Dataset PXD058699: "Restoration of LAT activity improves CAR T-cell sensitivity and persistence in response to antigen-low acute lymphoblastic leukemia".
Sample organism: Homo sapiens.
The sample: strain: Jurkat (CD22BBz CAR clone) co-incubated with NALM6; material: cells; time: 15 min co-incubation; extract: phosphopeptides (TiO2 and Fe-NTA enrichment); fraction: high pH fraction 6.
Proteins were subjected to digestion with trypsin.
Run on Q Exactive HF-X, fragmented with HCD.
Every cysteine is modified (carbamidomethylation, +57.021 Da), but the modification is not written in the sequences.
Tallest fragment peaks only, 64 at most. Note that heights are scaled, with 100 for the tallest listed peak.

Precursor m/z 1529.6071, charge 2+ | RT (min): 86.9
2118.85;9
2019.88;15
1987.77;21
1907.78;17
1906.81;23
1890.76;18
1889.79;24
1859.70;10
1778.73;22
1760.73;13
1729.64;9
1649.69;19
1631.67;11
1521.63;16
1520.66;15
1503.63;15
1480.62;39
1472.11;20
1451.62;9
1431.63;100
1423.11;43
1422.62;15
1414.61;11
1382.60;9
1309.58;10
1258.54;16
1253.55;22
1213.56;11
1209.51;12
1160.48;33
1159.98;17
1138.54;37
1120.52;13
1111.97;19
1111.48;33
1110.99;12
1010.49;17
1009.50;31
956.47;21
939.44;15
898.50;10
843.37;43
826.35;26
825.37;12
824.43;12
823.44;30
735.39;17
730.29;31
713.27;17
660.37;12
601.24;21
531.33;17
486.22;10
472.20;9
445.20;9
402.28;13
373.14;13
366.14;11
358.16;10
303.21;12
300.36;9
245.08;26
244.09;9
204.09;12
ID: DELNEELIQEES[Phospho]S[Phospho]EDEGEYEEVRK
Confidence in the match: confident
Mods: phosphorylation on S12 and phosphorylation on S13 | Elemental formula: C119H186N30O60P2 | Calculated mass: 3057.1901 Da | Source protein: Ribosome quality control complex subunit NEMF (NEMF, O60524) | Taxon: Homo sapiens
Labelled peaks:
2118.85;9 = ?
2019.88;15 = ?
1987.77;21 = ?
1907.78;17 = ?
1906.81;23 = ?
1890.76;18 = ?
1889.79;24 = ?
1859.70;10 = ?
1778.73;22 = ?
1760.73;13 = ?
1729.64;9 = ?
1649.69;19 = ?
1631.67;11 = ?
1521.63;16 = ?
1520.66;15 = ?
1503.63;15 = ?
1480.62;39 = parent-H3PO4^2
1472.11;20 = y23^2
1451.62;9 = y12-H3PO4
1431.63;100 = ?
1423.11;43 = y23-H3PO4^2
1422.62;15 = ?
1414.61;11 = ?
1382.60;9 = y11
1309.58;10 = ?
1258.54;16 = ?
1253.55;22 = y10
1213.56;11 = b10
1209.51;12 = ?
1160.48;33 = ?
1159.98;17 = ?
1138.54;37 = y9
1120.52;13 = y9-H2O
1111.97;19 = ?
1111.48;33 = ?
1110.99;12 = ?
1010.49;17 = ?
1009.50;31 = y8
956.47;21 = b8
939.44;15 = b8-NH3
898.50;10 = ?
843.37;43 = b7
826.35;26 = b7-NH3
825.37;12 = b7-H2O
824.43;12 = ?
823.44;30 = y6
735.39;17 = ?
730.29;31 = b6
713.27;17 = b6-NH3
660.37;12 = y5
601.24;21 = b5
531.33;17 = y4
486.22;10 = ELNE internal
472.20;9 = b4
445.20;9 = ?
402.28;13 = y3
373.14;13 = NEE internal
366.14;11 = ?
358.16;10 = b3
303.21;12 = y2
300.36;9 = ?
245.08;26 = b2
244.09;9 = NE internal
204.09;12 = ?